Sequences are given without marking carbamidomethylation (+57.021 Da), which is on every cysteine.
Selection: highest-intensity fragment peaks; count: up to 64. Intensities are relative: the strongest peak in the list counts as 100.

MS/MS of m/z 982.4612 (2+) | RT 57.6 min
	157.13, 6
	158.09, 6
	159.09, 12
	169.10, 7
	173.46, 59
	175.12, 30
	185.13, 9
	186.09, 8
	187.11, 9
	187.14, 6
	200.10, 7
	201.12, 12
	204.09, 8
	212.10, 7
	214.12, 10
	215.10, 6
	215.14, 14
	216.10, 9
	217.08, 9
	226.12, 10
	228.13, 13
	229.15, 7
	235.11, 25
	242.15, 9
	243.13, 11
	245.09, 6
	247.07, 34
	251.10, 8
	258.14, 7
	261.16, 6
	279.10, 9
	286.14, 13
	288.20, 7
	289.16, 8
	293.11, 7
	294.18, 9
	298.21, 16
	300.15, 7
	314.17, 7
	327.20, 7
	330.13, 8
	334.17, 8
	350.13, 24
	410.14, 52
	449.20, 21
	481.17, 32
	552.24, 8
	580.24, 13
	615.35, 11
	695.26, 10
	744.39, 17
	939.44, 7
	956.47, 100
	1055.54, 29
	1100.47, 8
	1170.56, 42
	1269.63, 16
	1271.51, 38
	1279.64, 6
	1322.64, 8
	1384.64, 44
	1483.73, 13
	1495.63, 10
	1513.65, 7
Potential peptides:
1. MDYAVDVDVPDENIVNR, 99%
Theoretical neutral mass: 1962.8993 Da | Precursor mass error: +4.3 ppm | Explained intensity: 60% | Measured neutral mass: 1962.908 Da | Order not shown by the fragments: M1-D2, P10-D11, N13-V15
Fragment matches: 175.12 y1, 289.16 y2, 615.35 y5, 744.39 y6, 956.47 y8, 1055.54 y9, 1170.56 y10, 1269.63 y11, 1483.73 y13, 247.07 b2, 410.14 b3, 481.17 b4, 580.24 b5, 695.26 b6, 158.09 y1-NH3, 939.44 y8-NH3, 552.24 a5, 187.11 internal-VD-CO, 214.12 internal-VN, 215.10 internal-VD, 228.13 internal-NI, 235.11 internal-YA, 251.10 internal-DY-CO, 279.10 internal-DY, 286.14 internal-AVD, 314.17 internal-VDV, 327.20 internal-NIV, 330.13 internal-DVD, 334.17 internal-YAV, 350.13 internal-DYA, 449.20 internal-DYAV

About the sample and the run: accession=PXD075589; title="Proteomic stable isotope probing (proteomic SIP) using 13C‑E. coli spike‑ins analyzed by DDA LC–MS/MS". The sample: organism: mouse gut microbiome with Escherichia coli spike-in; material: feces peptides spiked with E. coli peptides; treatment: 13C-labeled E. coli peptide spike-in; dose: 50 atom% 13C. Proteolytic enzyme: trypsin. The instrument in this experiment was Orbitrap Fusion; ions were fragmented by HCD.